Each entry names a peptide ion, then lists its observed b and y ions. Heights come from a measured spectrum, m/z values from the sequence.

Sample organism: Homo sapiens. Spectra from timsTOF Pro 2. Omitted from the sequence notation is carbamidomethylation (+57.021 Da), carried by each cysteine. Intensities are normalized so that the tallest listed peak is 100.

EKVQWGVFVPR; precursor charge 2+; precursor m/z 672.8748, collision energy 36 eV
258.14 34 b2
357.21 88 b3
485.27 46 b4
518.31 49 y4
617.38 53 y5
671.35 90 b5
674.40 100 y6
860.48 50 y7
974.51 21 b8
988.54 39 y8
1087.60 27 y9

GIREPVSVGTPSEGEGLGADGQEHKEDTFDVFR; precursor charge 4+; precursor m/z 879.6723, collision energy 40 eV
327.21 36 b3
370.21 46 b7++
419.74 57 b8++
421.26 23 y3
448.25 24 b9++
456.26 29 b4
498.78 70 b10++
536.28 25 y4
553.31 26 b5
647.31 49 y10++
652.38 63 b6
683.35 22 y5
683.85 41 b14++
739.41 30 b7
776.88 47 b16++
784.40 30 y6
833.43 41 b17++
838.48 37 b8
895.50 19 b9
897.41 21 y15++
897.46 48 b19++
899.43 6 y7
925.92 40 y16++
982.46 32 y17++
996.55 100 b10
1010.97 37 y18++
1028.47 19 y8
1104.00 36 y20++
1168.52 35 y21++
1212.04 25 y22++
1260.57 29 y23++
1309.67 21 b13
1339.60 46 y25++

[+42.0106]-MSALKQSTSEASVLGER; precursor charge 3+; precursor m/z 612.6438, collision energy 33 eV
361.18 75 y3
573.34 100 y5
632.30 11 b12++
632.31 40 y12++
889.44 40 b8
947.48 25 y9
1263.59 41 b12

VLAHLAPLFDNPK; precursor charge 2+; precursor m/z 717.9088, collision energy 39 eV
213.16 54 b2
358.21 69 y3
421.26 99 b4
534.34 61 b5
605.38 53 b6
620.30 52 y5
733.39 50 y6
830.44 100 y7
901.48 60 y8
1014.56 34 y9
1077.61 12 b10

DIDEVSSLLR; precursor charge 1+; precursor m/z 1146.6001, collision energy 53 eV
473.19 88 b4
572.26 61 b5
674.42 36 y6
746.32 100 b7
803.46 52 y7
1031.57 39 y9

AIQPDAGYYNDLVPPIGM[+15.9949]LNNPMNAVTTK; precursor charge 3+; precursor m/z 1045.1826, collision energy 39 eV
596.30 60 b6
633.36 43 y6
653.33 72 b7
675.33 98 y12++
808.91 75 y15++
816.39 69 b8
857.44 100 y16++
975.49 71 y9
979.45 49 b9
1078.05 83 y20++
1089.54 68 y10
1202.62 15 y11
1411.18 87 y26++
1420.67 45 b13

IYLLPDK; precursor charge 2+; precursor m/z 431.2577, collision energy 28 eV
262.14 75 y2
390.24 54 b3
472.28 84 y4
503.32 31 b4
585.36 100 y5
748.42 36 y6

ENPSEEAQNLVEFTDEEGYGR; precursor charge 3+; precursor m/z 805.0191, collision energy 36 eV
395.20 53 y3
452.23 90 y4
601.75 98 y10++
651.29 88 y11++
686.26 52 b6
825.34 77 y7
885.36 51 b8
926.39 50 y8
999.40 32 b9
1073.45 38 y9
1112.49 35 b10
1202.50 100 y10
1211.55 59 b11
1301.56 5 y11
1340.60 37 b12

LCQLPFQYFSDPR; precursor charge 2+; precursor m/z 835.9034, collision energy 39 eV
272.17 36 y2
274.12 18 b2
402.18 100 b3
515.26 31 b4
621.30 18 y5
1059.49 25 y8
1156.54 16 y9